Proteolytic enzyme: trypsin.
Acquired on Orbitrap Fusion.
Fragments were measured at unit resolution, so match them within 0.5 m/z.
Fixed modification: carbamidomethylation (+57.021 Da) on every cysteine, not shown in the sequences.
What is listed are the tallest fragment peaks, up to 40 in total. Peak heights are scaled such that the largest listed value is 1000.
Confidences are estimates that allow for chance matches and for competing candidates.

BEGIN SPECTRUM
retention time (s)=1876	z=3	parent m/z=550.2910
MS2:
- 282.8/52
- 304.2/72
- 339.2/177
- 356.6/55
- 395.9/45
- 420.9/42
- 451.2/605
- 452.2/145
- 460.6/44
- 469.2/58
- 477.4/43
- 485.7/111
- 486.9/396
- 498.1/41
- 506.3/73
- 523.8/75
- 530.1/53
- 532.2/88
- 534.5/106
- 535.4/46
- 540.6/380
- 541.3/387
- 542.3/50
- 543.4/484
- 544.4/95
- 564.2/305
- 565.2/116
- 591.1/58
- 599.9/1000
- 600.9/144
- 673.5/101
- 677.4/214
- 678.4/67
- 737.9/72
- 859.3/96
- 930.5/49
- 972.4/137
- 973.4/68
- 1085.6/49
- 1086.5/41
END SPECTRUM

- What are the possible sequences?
  RLSEEDEIILFER, confident

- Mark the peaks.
  282.8,y4 2+
304.2,y2
339.2,b3-H2O or y5 2+
356.6,b6-H2O 2+
395.9,y6 2+
451.2,y3
452.2,y3 iso1
469.2,b4-NH3
486.9,b8 2+
534.5,b9-H2O 2+
543.4,b9 2+
564.2,y4
565.2,y4 iso1
599.9,b10 2+
673.5,b11 2+
677.4,y5
678.4,y5 iso1
859.3,b7
972.4,b8
973.4,b8 iso1
1085.6,b9
1086.5,b9 iso1

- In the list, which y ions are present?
  y2, y3, y4, y5 and y6.

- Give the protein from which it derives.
  Pyridine nucleotide-disulfide oxidoreductase (B2M23_01280, A0AAC9QRD9), residues 22 to 34; the same sequence is also encoded elsewhere (other genes: 2).

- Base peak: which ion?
  Peak m/z 599.9 -> b10 2+: the first 10 residues (RLSEEDEIIL), charge 2+.